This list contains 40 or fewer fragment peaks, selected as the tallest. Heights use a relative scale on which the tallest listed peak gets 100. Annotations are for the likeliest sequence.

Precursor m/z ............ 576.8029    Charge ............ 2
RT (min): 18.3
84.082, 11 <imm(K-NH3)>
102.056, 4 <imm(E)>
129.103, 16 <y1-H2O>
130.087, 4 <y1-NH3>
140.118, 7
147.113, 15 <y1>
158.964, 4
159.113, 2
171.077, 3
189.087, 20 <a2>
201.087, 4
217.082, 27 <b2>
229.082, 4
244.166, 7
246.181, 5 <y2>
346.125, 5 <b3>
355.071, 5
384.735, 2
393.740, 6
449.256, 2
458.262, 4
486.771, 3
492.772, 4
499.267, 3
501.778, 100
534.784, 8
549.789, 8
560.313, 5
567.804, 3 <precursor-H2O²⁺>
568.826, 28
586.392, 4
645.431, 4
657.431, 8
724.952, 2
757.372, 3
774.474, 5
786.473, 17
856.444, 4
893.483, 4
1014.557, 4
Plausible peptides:
1. SEEATK[Hex]VVK (confidence 0.85)
Modified residues: a hexose on K6; Molecular formula: C48H85N11O21; Mass error: -0.8 ppm; Share of listed intensity explained: 29%; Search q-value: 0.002; Measured neutral mass: 1151.591 Da; Order not fixed by the main ion series: S1-E2, A4-V7

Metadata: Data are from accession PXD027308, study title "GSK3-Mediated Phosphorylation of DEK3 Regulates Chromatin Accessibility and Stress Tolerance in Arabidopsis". Sample source (organism): Arabidopsis thaliana. Sample details: material: seedling nuclei; time: 10 days old; genotype: DEK3 T313D-GFP (phospho-mimic); treatment: GFP immunoprecipitation; extract: anti-GFP pull-down of cross-linked nuclear extract. Proteins were digested with trypsin. Instrument: Q Exactive; fragmentation: HCD.